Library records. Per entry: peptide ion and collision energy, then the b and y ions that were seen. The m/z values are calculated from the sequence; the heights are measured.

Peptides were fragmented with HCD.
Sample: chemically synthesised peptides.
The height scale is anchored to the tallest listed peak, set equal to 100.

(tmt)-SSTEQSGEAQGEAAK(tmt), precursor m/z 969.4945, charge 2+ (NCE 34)
[
317.202	41 b_1
376.276	100 y_1
404.234	31 b_2
447.313	59 y_2
505.282	27 b_3
518.350	77 y_3
634.325	70 b_4
647.393	13 y_4
704.414	68 y_5
762.383	55 b_5
832.473	30 y_6
849.415	33 b_6
903.510	52 y_7
906.437	14 b_7
1032.552	9 y_8
1035.479	51 b_8
1089.574	29 y_9
1106.516	23 b_9
1176.606	32 y_10
1234.575	22 b_10
1291.596	7 b_11
1304.664	16 y_11
1420.639	20 b_12
1433.707	8 y_12
1491.676	9 b_13
1534.755	6 y_13
1562.713	10 b_14
1621.787	6 y_14
]

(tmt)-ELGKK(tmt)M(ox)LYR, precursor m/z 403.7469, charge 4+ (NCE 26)
[
175.119	19 y_1
299.655	7 y_4²⁺
319.191	7 y_5³⁺
329.210	14 b_4²⁺
338.182	33 y_2
338.895	72 b_5³⁺
359.213	65 b_1
361.890	22 y_6³⁺
380.897	16 y_7³⁺
387.907	18 b_6³⁺
418.592	40 y_8³⁺
425.602	7 b_7³⁺
451.266	35 y_3
472.297	32 b_2
478.283	100 y_5²⁺
507.839	13 b_5²⁺
529.318	81 b_3
542.331	7 y_6²⁺
570.842	10 y_7²⁺
598.302	22 y_4
]

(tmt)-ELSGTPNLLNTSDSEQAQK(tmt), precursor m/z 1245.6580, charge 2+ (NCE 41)
[
359.213	100 b_1
376.276	48 y_1
472.297	52 b_2
504.334	34 y_2
559.329	36 b_3
575.371	26 y_3
616.350	52 b_4
703.430	19 y_4
717.398	51 b_5
832.473	7 y_5
919.505	22 y_6
928.494	24 b_7
1041.578	5 b_8
1121.564	6 y_8
1222.611	5 y_9
]